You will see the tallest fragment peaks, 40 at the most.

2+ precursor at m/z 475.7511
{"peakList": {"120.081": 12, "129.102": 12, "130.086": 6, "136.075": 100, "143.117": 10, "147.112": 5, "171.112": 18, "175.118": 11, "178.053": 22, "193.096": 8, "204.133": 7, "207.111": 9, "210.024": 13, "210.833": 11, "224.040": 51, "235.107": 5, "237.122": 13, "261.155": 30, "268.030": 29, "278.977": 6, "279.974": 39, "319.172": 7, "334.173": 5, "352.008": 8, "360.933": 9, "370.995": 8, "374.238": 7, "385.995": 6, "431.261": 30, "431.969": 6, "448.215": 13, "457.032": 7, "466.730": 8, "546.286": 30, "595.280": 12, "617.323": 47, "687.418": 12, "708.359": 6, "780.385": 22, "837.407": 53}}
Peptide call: LGYADGLGGK
Conf.: near certain, 99%
Monoisotopic mass: 949.4869 Da
Mass error: +0.8 ppm
Order taken from the database: none
Marked peaks: 147.112 is y1 | 204.133 is y2 | 261.155 is y3 | 374.238 is y4 | 431.261 is y5 | 546.286 is y6 | 617.323 is y7 | 780.385 is y8 | 837.407 is y9 | 171.112 is b2 | 334.173 is b3 | 129.102 is y1-H2O | 130.086 is y1-NH3 | 143.117 is a2 | 207.111 is internal YA-CO | 235.107 is internal YA | 136.075 is Y immonium

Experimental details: Protein cleavage by trypsin. MS instrument: Q Exactive HF.